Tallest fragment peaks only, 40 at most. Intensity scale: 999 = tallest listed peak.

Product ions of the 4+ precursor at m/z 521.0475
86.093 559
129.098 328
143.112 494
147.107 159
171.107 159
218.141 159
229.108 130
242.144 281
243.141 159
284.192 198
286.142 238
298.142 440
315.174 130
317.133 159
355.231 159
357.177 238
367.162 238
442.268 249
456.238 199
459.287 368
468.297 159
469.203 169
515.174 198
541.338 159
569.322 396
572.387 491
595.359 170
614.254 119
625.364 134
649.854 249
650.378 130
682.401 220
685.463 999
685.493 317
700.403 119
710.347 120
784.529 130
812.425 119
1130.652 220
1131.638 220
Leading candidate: AVLDGLLTPAEC[Carbamidomethyl]GVLLQLAK
Estimated confidence: fairly high
Modifications: carbamidomethylation on C12
Mass error: +0.3 ppm
Backbone bonds with an ion: 9 of 19
From protein: Prolyl 3-hydroxylase 3 (P3H3, Q8IVL6)
Residues: 467-486
Taxon: Homo sapiens
Precursor neutral mass: 2080.161 Da
Order not shown by the fragments: A1-L3, D4-G5, P9-G13, Q17-K20
Peaks accounted for: 685.463 y6+, 86.093 Imm-L/I, 572.387 y5+, 569.322 b6+, 459.287 y4+, 442.268 y4-NH3+, 649.854 y12++, 682.401 b7+, 456.238 b5+, 284.192 b3+, 355.231 int LLQ, 784.529 y7+, 614.254 int PAEC[Carbamidomethyl]GV

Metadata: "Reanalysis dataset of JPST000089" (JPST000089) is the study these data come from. Taxon: Homo sapiens. Sample details: strain: TIG-120; material: dermal fibroblast cells. Proteins were digested with trypsin. MS/MS acquired on TripleTOF 5600.